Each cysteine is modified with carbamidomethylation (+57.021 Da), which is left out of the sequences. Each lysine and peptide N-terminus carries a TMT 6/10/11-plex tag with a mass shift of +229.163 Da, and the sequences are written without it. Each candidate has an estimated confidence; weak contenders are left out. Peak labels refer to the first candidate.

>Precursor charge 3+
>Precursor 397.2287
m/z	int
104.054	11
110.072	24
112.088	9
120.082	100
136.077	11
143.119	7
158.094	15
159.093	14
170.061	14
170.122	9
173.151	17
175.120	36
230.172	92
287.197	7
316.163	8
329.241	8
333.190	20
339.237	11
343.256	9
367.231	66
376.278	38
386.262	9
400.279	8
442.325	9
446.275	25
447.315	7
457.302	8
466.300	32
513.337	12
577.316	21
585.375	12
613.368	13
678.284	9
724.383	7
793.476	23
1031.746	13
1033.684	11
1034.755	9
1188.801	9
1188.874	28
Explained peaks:
  175.120 y1
  333.190 y3
  446.275 y4
  577.316 y5
  724.383 y6
  367.231 b1
  466.300 b2
  613.368 b3
  158.094 y1-NH3
  316.163 y3-NH3
  339.237 a1
  585.375 a3
  104.054 Imm-M
  110.072 Imm-H
  112.088 Imm-R-NH3
  120.082 Imm-F
  230.172 intact tag
Best hit: HVFMLGTR
Certainty: 99%
Other contenders: none in contention
PTMs: only the fixed ones
Molecular formula: C51[13C]4H89N14[15N]O12S
Precursor error: +0.2 ppm
Bonds covered: 6 of 7
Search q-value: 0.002
From protein: Proline--tRNA ligase (proS, Q0K6Q0)
Location: 414-421
Species: Cupriavidus necator
Measured neutral mass: 1188.664 Da
Specificity: one end was not made by the enzyme
Order not shown by the fragments: G6-T7

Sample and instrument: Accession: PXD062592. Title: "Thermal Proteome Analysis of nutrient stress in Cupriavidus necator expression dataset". Sample: Cupriavidus necator H16. Recorded for this sample: strain: H16; material: cells. Digest: trypsin. Instrument = Q Exactive. Fragment m/z values are singly charged equivalents where a charge could be assigned, and as recorded otherwise.